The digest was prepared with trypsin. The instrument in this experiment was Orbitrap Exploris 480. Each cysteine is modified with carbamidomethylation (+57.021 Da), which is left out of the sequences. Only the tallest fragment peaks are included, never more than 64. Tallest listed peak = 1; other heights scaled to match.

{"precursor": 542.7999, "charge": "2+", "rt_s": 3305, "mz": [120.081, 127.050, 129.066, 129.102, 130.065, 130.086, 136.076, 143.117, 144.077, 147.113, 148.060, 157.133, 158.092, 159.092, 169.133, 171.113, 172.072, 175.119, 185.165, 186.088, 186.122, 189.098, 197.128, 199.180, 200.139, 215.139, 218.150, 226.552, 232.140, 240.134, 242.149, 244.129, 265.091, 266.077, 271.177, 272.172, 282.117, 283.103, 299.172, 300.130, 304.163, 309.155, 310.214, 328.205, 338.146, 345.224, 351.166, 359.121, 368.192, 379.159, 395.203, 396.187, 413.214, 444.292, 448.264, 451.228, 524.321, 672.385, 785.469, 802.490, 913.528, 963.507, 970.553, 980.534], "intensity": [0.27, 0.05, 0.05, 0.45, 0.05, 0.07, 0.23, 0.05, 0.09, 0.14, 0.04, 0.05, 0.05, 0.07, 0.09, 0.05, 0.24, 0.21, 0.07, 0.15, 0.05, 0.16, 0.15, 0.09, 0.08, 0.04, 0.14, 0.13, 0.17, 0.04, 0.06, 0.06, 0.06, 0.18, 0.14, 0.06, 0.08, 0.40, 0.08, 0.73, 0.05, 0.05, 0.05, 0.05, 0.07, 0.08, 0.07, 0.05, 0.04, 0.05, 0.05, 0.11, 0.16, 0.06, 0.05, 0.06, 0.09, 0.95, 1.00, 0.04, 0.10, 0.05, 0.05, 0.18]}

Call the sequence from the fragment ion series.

Charge 2+ and m/z 542.7999 put the neutral mass of the precursor at 1083.585 Da.

y series, read from the C-terminus, starting from water plus a proton (19.018):
y1 175.119: +156.101 = R
y2 232.140: +57.021 = G
y3 345.224: +113.084 = L/I
y4 444.292: +99.068 = V
y6 672.385: +228.093 = tentatively D + L/I, or E + V, or M + P, or N + N, order unknown
y7 785.469: +113.084 = L/I
y8 913.528: +128.059 = Q
y9 970.553: +57.025 = G
Remaining mass between the last y ion and MH+: 114.04 = N

b ladder, starting at 1.007 for a proton, read from the N-terminus:
b2 172.072: +171.065 = tentatively G + N, order unknown
b3 300.130: +128.058 = Q
b4 413.214: +113.084 = L/I

That gives NGQL<228.093>VLGR; these steps do not settle the rest. L = Leu or Ile.

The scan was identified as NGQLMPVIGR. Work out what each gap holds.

MP weighs 228.093, for the gap of 228.093.
Peptide mass: 1083.586 Da (calculated).

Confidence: 0.99
Interpreted peaks: 143.12: internal-IG-CO | 144.08: a2 | 158.09: y1-NH3 | 169.13: internal-PV-CO | 171.11: internal-IG | 172.07: b2 | 175.12: y1 | 186.09: internal-GQ | 197.13: internal-PV | 232.14: y2 | 242.15: internal-QL | 271.18: y5(2+) | 282.12: b3-H2O | 283.10: b3-NH3 | 299.17: internal-GQL | 300.13: b3 | 310.21: internal-PVI | 345.22: y3 | 395.20: b4-H2O | 396.19: b4-NH3 | 413.21: b4 | 444.29: y4 | 524.32: y5-NH3 | 672.39: y6 | 785.47: y7 | 913.53: y8 | 970.55: y9